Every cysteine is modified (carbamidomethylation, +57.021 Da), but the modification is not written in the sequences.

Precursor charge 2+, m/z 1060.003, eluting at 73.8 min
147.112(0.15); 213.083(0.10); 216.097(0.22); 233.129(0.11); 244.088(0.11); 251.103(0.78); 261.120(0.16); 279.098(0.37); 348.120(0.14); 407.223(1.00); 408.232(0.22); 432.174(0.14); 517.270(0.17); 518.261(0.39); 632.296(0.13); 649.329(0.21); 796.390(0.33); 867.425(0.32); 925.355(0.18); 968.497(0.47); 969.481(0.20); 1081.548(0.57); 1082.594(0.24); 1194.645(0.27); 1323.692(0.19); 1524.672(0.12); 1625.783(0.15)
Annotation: 147.112 y1, 407.223 y3, 649.329 y5, 796.390 y6, 867.425 y7, 968.497 y8, 1081.548 y9, 1194.645 y10, 1323.692 y11, 1625.783 y14, 279.098 b2, 925.355 b8, 517.270 y4-H2O, 518.261 y4-NH3, 632.296 y5-NH3, 348.120 b3-H2O, 251.103 a2, 216.097 internal-SQ, 233.129 internal-PY-CO, 261.120 internal-PY, 432.174 internal-TSNE
Assignment: DYSQTSNEILTAFNQPYK, 0.99
Modifications: none
Calculated mass: 2117.9906 Da
Matched intensity: 87%
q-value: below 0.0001
Neutral mass: 2117.991 Da

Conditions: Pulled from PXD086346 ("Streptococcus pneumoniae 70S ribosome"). Source organism: Streptococcus pneumoniae TIGR4. Conditions of this sample: strain: TIGR4; material: purified 70S ribosome; genotype: wild type; extract: in-gel trypsin digest, three gel slices. Digested with trypsin. Measured on Q Exactive HF.